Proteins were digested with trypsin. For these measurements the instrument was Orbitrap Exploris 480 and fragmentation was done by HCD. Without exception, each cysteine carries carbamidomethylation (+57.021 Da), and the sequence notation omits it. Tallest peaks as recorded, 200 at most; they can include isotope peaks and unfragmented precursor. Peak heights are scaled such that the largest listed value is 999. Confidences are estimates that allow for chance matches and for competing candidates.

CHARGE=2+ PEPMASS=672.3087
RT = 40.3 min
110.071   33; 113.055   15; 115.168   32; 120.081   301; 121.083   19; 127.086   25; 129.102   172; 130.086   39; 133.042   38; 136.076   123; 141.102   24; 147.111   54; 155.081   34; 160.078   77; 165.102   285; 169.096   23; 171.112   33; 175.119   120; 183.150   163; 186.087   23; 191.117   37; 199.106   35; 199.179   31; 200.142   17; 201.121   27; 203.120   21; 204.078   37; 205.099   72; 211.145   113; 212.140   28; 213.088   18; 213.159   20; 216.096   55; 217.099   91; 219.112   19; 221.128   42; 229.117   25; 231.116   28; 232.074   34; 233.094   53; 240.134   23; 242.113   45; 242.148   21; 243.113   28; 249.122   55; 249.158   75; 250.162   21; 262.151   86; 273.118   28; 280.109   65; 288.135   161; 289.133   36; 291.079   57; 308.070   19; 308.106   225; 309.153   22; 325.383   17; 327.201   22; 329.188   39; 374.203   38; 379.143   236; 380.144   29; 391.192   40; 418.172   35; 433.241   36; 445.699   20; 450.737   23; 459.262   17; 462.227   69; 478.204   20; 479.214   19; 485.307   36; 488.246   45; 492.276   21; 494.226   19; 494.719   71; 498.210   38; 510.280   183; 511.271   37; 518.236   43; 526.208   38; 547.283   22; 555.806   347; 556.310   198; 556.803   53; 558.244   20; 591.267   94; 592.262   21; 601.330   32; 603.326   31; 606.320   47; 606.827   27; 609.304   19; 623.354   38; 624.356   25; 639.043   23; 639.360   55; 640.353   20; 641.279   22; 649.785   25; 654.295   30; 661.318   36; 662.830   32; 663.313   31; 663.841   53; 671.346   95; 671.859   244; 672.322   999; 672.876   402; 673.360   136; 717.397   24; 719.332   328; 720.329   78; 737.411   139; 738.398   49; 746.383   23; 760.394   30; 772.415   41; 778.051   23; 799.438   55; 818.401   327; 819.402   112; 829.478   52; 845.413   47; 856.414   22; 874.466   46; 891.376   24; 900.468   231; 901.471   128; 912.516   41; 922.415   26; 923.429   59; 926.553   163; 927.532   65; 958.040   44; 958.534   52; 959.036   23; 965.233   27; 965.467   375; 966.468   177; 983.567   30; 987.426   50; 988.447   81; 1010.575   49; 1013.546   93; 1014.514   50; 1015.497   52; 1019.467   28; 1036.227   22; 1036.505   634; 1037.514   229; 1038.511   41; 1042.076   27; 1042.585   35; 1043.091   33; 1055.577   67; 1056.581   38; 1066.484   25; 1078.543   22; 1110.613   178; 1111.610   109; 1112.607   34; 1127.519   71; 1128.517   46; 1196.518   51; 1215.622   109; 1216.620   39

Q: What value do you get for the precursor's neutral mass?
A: Taking the proton mass 1.00728 off the m/z and then multiplying by 2 gives 1342.603 Da.

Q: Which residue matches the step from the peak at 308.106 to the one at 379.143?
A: Here the gap is 71.037, a match for alanine (A) with its residue mass of 71.037.

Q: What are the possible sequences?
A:
  FCAFVQEAESR: 0.99

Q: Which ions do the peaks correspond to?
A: 120.081 is immonium F, 121.083 is immonium F isotope, 133.042 is immonium C(cam), 175.119 is y1, 262.151 is y2, 280.109 is a2, 308.106 is b2, 379.143 is b3, 380.144 is b3 isotope, 391.192 is y3, 462.227 is y4, 526.208 is b4, 591.267 is y5, 719.332 is y6, 720.329 is y6 isotope, 818.401 is y7, 819.402 is y7 isotope, 965.467 is y8, 966.468 is y8 isotope, 1019.467 is y9-NH3, 1036.505 is y9, 1037.514 is y9 isotope, 1038.511 is y9 2nd isotope

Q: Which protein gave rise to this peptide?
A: Rho guanine nucleotide exchange factor 1 (Arhgef1, Q61210), residues 535 to 545.